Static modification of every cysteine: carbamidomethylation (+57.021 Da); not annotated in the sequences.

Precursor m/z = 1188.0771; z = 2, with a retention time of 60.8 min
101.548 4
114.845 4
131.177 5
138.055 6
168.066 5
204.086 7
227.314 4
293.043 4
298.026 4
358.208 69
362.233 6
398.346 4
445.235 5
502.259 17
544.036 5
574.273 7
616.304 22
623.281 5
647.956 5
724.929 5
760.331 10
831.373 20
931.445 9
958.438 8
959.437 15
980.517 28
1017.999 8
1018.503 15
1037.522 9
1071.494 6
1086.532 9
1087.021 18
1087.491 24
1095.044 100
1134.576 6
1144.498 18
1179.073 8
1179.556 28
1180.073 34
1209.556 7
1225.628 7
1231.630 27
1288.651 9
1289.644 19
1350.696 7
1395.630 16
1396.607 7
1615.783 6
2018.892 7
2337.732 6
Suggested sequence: GEPGPQGHAGAQGPPGPPGINGSPGGK
ID confidence: 99%
Modified residues: none; Calculated monoisotopic mass: 2374.1414 Da; Matched intensity: 71%; Cleavages seen: 16 of 26; Stretches of unproven order: G1-E2, P3-G4, P5-G7, G10-A11, P17-I20, P24-G25, G26-K27
Fragment annotation:
101.548 4 n/a
114.845 4 n/a
131.177 5 n/a
138.055 6 n/a
168.066 5 n/a
204.086 7 n/a
227.314 4 n/a
293.043 4 n/a
298.026 4 n/a
358.208 69 y4
362.233 6 n/a
398.346 4 n/a
445.235 5 y5
502.259 17 y6
544.036 5 n/a
574.273 7 PGPQGH internal
616.304 22 y7
623.281 5 b7
647.956 5 n/a
724.929 5 n/a
760.331 10 b8
831.373 20 b9
931.445 9 n/a
958.438 8 n/a
959.437 15 b11
980.517 28 y11
1017.999 8 y23^2
1018.503 15 y23^2 isotope
1037.522 9 y12
1071.494 6 n/a
1086.532 9 b25^2
1087.021 18 n/a
1087.491 24 b12
1095.044 100 y25^2
1134.576 6 y13
1144.498 18 b13
1179.073 8 precursor-H2O^2
1179.556 28 precursor-NH3^2
1180.073 34 n/a
1209.556 7 n/a
1225.628 7 n/a
1231.630 27 y14
1288.651 9 y15
1289.644 19 n/a
1350.696 7 n/a
1395.630 16 b16
1396.607 7 n/a
1615.783 6 y19
2018.892 7 n/a
2337.732 6 n/a

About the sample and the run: The specimen is from Homo sapiens. Sample details: material: cultured cells; method: SILAC triplex (light, medium, heavy), Q Exactive HCD DDA; mixed cell types: embryonic stem cells, embryonic stem cell-derived MSC, bone marrow-derived MSC; extract: nuclear protein fraction; fraction: 8. Digested with trypsin. The technique used to fragment the peptides was HCD.